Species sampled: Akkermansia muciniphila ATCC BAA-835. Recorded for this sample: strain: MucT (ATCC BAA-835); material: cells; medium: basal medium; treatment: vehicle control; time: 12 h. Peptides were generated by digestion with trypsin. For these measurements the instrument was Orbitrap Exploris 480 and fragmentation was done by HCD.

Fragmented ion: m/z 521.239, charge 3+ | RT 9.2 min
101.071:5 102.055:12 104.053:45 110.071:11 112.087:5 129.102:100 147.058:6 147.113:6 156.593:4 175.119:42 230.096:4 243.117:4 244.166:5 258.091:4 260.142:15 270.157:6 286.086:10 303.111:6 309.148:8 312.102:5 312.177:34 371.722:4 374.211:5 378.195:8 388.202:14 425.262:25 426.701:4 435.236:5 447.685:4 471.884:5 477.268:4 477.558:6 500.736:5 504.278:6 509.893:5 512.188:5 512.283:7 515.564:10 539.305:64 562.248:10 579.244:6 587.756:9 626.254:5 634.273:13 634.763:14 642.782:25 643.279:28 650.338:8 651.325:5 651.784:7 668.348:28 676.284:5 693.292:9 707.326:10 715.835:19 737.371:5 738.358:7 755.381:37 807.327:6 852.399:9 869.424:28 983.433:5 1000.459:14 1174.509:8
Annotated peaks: imm. Q (101.07), imm. E (102.06), imm. M (104.05), imm. H (110.07), imm. R-NH3 (112.09), y2++ (156.59), y1 (175.12), b2-NH3 (243.12), b2 (260.14), y4++ (270.16), QC[Propionamide] internal (303.11), y2 (312.18), y6++ (378.20), b3 (388.20), y3 (425.26), y7-NH3++ (426.70), b7++ (447.69), y11+++ (477.56), y8++ (500.74), parent-NH3+++ (515.56), y4 (539.31), b4 (562.25), y9-NH3++ (579.24), y9++ (587.76), y10-H2O++ (642.78), y10-NH3++ (643.28), y5-H2O (650.34), y5-NH3 (651.33), y10++ (651.78), y5 (668.35), b5 (693.29), y11-NH3++ (707.33), y11++ (715.84), y6-H2O (737.37), y6-NH3 (738.36), y6 (755.38), b6 (807.33), y7-NH3 (852.40), y7 (869.42), y8-NH3 (983.43), y8 (1000.46), y9 (1174.51)
Peptide: MKQC[Propionamide]MNSENLHR
Confidence: highly likely
Lower-ranked matches: nothing close
Mods: propionamide on C4; Elemental formula: C61H104N22O20S3; Calculated mass: 1560.6959 Da; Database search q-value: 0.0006; Protein's organism: Akkermansia muciniphila